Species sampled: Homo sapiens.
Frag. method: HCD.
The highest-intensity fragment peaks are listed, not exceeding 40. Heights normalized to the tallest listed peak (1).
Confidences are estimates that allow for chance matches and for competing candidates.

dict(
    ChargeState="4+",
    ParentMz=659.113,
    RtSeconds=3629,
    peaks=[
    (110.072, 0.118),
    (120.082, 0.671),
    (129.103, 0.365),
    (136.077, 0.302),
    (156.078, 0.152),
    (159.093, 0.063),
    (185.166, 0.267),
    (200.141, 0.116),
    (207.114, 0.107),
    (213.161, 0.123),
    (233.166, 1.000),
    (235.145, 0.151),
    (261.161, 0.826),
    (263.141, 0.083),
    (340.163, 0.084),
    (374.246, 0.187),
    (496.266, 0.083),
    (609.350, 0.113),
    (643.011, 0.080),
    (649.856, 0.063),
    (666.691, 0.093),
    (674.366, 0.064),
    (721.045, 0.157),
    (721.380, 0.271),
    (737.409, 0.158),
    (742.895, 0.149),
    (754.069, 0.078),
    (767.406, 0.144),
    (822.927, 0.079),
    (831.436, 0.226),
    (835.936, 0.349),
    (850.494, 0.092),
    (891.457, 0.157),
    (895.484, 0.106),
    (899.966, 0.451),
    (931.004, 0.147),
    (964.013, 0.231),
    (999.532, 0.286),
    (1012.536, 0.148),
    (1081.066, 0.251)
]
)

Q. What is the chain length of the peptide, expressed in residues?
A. Number of residues: 20.

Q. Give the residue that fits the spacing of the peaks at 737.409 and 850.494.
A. Here the gap is 113.085, a match for leucine or isoleucine (L/I) with its residue mass of 113.084.

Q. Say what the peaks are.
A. {"156.078": "y1", "340.163": "y3", "496.266": "y4", "609.350": "y5", "737.409": "y6", "850.494": "y7", "649.856": "y10^2+", "742.895": "y11^2+", "835.936": "y12^2+", "899.966": "y13^2+", "964.013": "y14^2+", "643.011": "y14^3+", "999.532": "y15^2+", "666.691": "y15^3+", "1081.066": "y16^2+", "721.045": "y16^3+", "754.069": "y17^3+", "261.161": "b2", "374.246": "b3", "891.457": "y13-NH3^2+", "233.166": "a2", "185.166": "internal LV-CO", "200.141": "internal AK", "213.161": "internal LV", "235.145": "internal VY-CO", "263.141": "internal VY", "110.072": "immonium H", "120.082": "immonium F", "136.077": "immonium Y", "159.093": "immonium W", "721.380": "y16^3+ isotope"}

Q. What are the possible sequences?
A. LFLVYAKQWWREYLQIRPSH
How sure: almost certain, 99%
Other possibilities: none close